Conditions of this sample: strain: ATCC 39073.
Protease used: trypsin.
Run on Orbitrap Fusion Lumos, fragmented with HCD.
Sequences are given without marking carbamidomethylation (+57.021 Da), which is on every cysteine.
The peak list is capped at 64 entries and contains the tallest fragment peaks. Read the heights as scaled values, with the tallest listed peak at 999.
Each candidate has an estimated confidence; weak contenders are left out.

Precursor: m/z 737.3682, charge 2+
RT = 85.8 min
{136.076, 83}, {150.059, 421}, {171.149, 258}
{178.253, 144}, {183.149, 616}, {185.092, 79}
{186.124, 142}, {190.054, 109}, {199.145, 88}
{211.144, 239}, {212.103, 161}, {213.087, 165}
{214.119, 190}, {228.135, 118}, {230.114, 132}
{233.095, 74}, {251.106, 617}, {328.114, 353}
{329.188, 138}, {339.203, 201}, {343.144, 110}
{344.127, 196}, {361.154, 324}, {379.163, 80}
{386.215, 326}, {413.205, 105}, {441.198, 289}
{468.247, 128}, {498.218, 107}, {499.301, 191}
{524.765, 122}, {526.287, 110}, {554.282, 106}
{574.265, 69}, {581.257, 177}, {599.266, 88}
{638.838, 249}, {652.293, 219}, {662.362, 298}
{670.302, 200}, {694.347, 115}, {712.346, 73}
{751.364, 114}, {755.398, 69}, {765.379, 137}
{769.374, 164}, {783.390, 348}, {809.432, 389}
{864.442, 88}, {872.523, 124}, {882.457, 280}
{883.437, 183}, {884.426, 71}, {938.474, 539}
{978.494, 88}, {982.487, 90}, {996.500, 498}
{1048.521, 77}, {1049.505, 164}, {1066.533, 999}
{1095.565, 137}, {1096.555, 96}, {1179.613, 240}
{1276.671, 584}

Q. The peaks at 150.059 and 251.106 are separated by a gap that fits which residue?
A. It works out to 101.047, which fits threonine (T) (residue mass 101.048).

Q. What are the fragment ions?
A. y_1 at 150.059, y_2 at 251.106, y_3 at 379.163, b_2 at 211.144, b_4 at 441.198, b_5 at 554.282, b_7 at 712.346, b_8 at 783.390, b_9 at 882.457, b_10 at 996.500, b_11 at 1095.565, y_2-H2O at 233.095, y_3-H2O at 361.154, y_5-H2O at 574.265, b_7-H2O at 694.347, b_8-H2O at 765.379, b_9-H2O at 864.442, b_10-H2O at 978.494, a_2 at 183.149, a_4 at 413.205, a_5 at 526.287, a_8 at 755.398, int GTA-H2O at 212.103, int GTA at 230.114, int PDD at 328.114, int PDDLG at 498.218, int PDDLGT at 599.266

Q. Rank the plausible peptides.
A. IPDDLGTAVNVQTM (high, 99%)

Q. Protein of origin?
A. Pyruvate, phosphate dikinase (Moth_0607, Q2RKV2), residues 230 to 243; it is shared, with other genes numbering 1.

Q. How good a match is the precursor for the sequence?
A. By calculation the m/z is 737.3663, which means an error of +2.5 ppm.

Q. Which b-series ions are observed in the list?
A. b2, b4, b5, b7, b8, b9, b10 and b11.

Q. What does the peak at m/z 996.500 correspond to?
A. At m/z 996.500 the ion is b_10, which denotes the first 10 residues (IPDDLGTAVN), charge 1+.